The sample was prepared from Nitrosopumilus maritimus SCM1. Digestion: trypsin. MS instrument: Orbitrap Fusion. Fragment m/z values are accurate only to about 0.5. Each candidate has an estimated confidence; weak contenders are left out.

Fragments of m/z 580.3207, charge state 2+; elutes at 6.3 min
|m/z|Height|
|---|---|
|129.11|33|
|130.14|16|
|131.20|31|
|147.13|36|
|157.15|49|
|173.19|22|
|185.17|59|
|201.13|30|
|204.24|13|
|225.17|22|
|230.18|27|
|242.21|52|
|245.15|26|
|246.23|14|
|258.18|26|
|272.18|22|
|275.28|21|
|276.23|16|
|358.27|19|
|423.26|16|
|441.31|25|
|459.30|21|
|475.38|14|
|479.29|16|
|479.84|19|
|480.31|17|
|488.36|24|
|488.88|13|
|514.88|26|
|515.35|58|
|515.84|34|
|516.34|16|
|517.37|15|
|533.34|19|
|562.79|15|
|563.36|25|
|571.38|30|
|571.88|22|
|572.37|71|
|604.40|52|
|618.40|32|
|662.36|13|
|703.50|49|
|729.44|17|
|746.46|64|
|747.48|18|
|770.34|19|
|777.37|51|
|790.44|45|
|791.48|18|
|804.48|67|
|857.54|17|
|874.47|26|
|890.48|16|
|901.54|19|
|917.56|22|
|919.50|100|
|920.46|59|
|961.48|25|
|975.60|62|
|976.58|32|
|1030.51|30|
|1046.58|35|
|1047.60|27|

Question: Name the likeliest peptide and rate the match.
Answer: IATQQTQLEK
Confidence: confident

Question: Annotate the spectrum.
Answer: {"y1-H2O": 129.11, "y1": 147.13, "a2": 157.15, "b2": 185.17, "a3 or y2-H2O": 258.18, "y2": 276.23, "y8^2+": 488.36, "y4": 517.37, "precursor-H2O^2+": 571.38, "y5": 618.40, "y6-NH3": 729.44, "y6": 746.46, "y6 isotope": 747.48, "y7": 874.47, "y8": 975.60, "y8 isotope": 976.58, "y9": 1046.58, "y9 isotope": 1047.60}

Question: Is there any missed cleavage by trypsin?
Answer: None.